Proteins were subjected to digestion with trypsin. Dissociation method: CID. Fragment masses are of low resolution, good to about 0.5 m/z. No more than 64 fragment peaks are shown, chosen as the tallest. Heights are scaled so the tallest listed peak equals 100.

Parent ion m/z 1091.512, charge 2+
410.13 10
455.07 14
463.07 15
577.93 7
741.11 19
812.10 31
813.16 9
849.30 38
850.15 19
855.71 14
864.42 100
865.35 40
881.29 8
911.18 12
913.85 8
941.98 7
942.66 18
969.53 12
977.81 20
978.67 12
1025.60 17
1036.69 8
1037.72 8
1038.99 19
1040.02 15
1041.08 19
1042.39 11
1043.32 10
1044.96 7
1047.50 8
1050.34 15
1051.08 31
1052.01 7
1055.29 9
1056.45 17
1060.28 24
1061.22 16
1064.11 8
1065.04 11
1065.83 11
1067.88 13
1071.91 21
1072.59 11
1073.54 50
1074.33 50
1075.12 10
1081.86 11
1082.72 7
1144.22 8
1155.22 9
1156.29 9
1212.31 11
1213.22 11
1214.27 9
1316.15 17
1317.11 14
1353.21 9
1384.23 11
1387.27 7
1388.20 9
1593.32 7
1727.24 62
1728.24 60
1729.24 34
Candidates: {"QVAGVPENAGGYQVAYDSGSGR": "high"}
PTMs: none; Molecular formula: C92H140N28O34; Explained intensity: 29%; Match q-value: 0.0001
Ions assigned:
b5 455.07
y5 463.07
y6 577.93
y7 741.11
y8 812.10
y8 M+1 813.16
b9-NH3 849.30
b9-NH3 M+1 850.15
y17 2+ 864.42
y9 911.18
y18 2+ 913.85
y20 2+ 977.81
y13 1316.15
y13 M+1 1317.11
y14 1387.27